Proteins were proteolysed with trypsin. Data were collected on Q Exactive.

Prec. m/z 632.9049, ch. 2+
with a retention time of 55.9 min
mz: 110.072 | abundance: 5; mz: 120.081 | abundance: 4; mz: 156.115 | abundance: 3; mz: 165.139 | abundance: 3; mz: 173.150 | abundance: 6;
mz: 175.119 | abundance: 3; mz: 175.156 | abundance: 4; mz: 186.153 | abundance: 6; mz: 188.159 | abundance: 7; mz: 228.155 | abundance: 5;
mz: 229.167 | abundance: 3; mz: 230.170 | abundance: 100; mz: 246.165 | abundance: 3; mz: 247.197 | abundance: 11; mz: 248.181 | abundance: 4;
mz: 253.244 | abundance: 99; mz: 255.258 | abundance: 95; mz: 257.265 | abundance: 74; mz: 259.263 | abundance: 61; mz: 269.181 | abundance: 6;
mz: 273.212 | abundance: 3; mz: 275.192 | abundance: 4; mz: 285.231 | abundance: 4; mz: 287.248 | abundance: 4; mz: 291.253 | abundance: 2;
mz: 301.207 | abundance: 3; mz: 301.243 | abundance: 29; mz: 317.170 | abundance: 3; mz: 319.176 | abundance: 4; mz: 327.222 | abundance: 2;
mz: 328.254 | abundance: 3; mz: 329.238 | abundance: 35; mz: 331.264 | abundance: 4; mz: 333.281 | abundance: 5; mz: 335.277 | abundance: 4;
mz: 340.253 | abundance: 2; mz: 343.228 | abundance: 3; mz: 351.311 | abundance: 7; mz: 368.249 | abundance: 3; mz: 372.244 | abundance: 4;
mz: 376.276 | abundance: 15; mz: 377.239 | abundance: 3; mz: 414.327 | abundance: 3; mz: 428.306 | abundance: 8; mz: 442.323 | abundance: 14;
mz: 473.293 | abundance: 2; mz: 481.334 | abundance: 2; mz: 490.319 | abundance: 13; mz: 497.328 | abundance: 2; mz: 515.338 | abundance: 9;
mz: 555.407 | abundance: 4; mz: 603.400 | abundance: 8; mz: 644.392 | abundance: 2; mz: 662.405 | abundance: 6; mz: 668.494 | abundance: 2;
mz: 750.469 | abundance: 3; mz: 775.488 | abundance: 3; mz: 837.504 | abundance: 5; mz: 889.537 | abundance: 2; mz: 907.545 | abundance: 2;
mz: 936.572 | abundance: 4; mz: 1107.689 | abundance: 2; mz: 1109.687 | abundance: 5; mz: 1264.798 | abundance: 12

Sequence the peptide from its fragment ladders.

The precursor ion at m/z 632.9049 carries charge 2+, so its neutral mass is 1263.795 Da.

y fragments, read from the C-terminus, starting with one water and one proton (19.018):
y1 376.276: +357.258 = K(+229.16)
y2 490.319: +114.043 = N
y3 603.400: +113.081 = L/I
y4 750.469: +147.069 = F
y5 837.504: +87.035 = S
y6 936.572: +99.068 = V
From the last y ion to the intact peptide (MH+): 328.23 = V with the terminal +229.16

Here is the b series, read from the N-terminus and starting from a proton (1.007):
b1 329.238: +328.231 = V with the terminal +229.16
b2 428.306: +99.068 = V
b3 515.338: +87.032 = S
b4 662.405: +147.067 = F
b5 775.488: +113.083 = L/I
b6 889.537: +114.049 = N
Spacing between the final b ion and MH+ minus water: 357.25 = K(+229.16)

Sequence matched: (tmt)-VVSFINK(tmt) (theoretical mass 1263.796 Da). These steps cannot tell L from I.

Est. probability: 99%
Ion assignments: 230.17 whole tag, 329.24 b1, 301.24 a1, 376.28 y1, 490.32 y2, 1264.80 precursor, 515.34 b3, 603.40 y3, 428.31 b2, 662.41 b4, 837.50 y5, 120.08 immonium F, 936.57 y6, 750.47 y4, 775.49 b5, 473.29 y2-NH3, 644.39 b4-H2O, 889.54 b6, 497.33 b3-H2O